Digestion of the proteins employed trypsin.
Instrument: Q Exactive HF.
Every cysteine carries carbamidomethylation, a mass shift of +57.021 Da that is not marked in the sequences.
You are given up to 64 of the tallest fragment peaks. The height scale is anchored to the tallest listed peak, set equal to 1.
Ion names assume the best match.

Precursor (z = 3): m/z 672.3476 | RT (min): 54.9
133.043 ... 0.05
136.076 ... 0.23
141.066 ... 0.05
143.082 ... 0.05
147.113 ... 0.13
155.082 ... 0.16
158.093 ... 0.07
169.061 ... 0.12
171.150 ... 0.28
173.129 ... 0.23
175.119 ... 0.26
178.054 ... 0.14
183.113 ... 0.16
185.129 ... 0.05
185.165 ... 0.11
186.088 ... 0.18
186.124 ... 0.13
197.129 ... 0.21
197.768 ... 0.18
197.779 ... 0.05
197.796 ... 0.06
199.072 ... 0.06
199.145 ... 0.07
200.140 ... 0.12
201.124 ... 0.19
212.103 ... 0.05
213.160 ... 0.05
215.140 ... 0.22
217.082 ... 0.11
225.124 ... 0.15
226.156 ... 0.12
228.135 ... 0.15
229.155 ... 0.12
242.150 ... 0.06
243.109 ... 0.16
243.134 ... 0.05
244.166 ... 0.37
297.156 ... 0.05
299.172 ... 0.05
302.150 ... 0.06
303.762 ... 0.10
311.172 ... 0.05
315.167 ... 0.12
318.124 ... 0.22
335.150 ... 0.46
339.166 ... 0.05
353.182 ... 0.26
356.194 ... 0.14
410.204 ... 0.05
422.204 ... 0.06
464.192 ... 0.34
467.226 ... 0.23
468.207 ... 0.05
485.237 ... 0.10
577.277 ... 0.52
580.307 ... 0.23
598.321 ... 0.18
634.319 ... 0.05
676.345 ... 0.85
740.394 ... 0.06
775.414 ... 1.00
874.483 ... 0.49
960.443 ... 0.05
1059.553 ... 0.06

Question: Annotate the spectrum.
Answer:
175.12 y1
335.15 y2
464.19 y3
577.28 y4
676.35 y5
775.41 y6
874.48 y7
243.13 b2
485.24 b4
598.32 b5
740.39 b7
158.09 y1-NH3
318.12 y2-NH3
225.12 b2-H2O
353.18 b3-H2O
467.23 b4-H2O
468.21 b4-NH3
580.31 b5-H2O
215.14 a2
143.08 int AA
171.15 int VV-CO
185.13 int IA
185.17 int VL-CO
186.09 int GQ
199.07 int SE-H2O
199.15 int VV
200.14 int NI-CO
213.16 int VL
217.08 int SE
228.14 int NI
242.15 int LQ
243.11 int QN
299.17 int NIA
356.19 int LQN
133.04 immonium C(cam)

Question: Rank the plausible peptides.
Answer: ELQNIAASEGQVVVLECR
Reliability: 99%

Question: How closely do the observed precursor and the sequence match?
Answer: Using the theoretical m/z of 672.3457, one obtains an error of +2.8 ppm.

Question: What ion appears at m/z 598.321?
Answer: The ion b5 accounts for m/z 598.321: the first 5 residues (ELQNI), charge 1+.